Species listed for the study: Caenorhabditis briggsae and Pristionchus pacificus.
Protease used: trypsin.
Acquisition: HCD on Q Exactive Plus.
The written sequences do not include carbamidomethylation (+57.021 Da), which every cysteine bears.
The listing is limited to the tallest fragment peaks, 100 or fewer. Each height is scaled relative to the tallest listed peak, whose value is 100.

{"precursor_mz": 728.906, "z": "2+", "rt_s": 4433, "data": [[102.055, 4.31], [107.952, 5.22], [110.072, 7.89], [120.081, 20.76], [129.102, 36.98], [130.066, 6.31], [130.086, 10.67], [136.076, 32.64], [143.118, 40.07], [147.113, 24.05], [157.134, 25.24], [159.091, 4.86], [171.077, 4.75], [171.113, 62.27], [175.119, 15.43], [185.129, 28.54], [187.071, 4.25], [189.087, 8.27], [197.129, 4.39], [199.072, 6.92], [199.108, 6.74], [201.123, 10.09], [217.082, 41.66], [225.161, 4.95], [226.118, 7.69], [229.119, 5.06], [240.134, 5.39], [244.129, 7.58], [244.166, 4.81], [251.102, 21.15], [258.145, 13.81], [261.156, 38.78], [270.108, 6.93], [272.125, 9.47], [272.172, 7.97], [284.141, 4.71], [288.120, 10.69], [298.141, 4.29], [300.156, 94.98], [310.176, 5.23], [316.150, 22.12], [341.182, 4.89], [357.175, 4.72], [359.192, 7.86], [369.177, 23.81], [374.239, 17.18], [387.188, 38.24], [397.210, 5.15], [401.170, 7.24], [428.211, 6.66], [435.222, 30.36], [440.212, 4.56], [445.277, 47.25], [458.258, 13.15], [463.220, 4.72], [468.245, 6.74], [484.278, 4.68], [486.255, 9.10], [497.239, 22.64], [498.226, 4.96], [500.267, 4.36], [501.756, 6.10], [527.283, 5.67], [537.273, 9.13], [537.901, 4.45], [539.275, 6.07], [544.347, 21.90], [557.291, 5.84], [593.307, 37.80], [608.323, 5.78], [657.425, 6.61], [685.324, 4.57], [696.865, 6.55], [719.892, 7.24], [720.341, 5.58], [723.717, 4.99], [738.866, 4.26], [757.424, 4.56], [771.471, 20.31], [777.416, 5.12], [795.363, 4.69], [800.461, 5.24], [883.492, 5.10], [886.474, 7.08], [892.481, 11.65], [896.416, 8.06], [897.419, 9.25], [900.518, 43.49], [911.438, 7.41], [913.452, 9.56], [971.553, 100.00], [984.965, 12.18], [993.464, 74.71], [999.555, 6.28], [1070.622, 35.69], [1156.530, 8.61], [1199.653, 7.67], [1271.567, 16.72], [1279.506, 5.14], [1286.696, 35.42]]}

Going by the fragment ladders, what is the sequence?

The precursor, m/z 728.906 with charge state 2+, has neutral mass 1455.797 Da.

y series, read from the C-terminus, beginning at water plus a proton (19.018):
y1 147.113: +128.095 = K
y2 261.156: +114.043 = N
y3 374.239: +113.083 = L/I
y4 445.277: +71.038 = A
y5 544.347: +99.070 = V
y6 657.425: +113.078 = L/I
y7 771.471: +114.046 = N
y8 900.518: +129.047 = E
y9 971.553: +71.035 = A
y10 1070.622: +99.069 = V
y11 1199.653: +129.031 = E
y12 1286.696: +87.043 = S
Remaining mass between the last y ion and MH+: 170.11 = maybe A + V, or G + L/I; order not shown

b ladder from the N-terminus, baseline proton = 1.007:
b2 171.113: +170.106 = maybe A + V, or G + L/I; order not shown
b3 258.145: +87.032 = S
b4 387.188: +129.043 = E
b5 486.255: +99.067 = V
b6 557.291: +71.036 = A

Partial sequence: (170.106 Da)SEVAENLVALNK. Any L could be I.

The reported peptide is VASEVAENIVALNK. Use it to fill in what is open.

The gap of 170.106 is VA, calculated 170.106.
Total: 1455.793 Da calculated, 1455.797 Da from the precursor.

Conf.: near certain
Labelled peaks: 147.113 y1, 261.156 y2, 374.239 y3, 445.277 y4, 544.347 y5, 657.425 y6, 771.471 y7, 900.518 y8, 971.553 y9, 1070.622 y10, 1199.653 y11, 1286.696 y12, 171.113 b2, 258.145 b3, 387.188 b4, 486.255 b5, 557.291 b6, 129.102 y1-H2O, 130.086 y1-NH3, 244.129 y2-NH3, 883.492 y8-NH3, 240.134 b3-H2O, 369.177 b4-H2O, 468.245 b5-H2O, 143.118 a2, 359.192 a4, 458.258 a5, 719.892 p-H2O(2+), 157.134 int AL-CO, 185.129 int AL, 189.087 int SE-CO, 199.072 int SE-H2O, 201.123 int EV-CO, 217.082 int SE, 229.119 int EV, 270.108 int ASE-H2O, 288.120 int ASE, 298.141 int SEV-H2O, 300.156 int EVA, 316.150 int SEV, 357.175 int ENI, 428.211 int AENI, 102.055 imm. E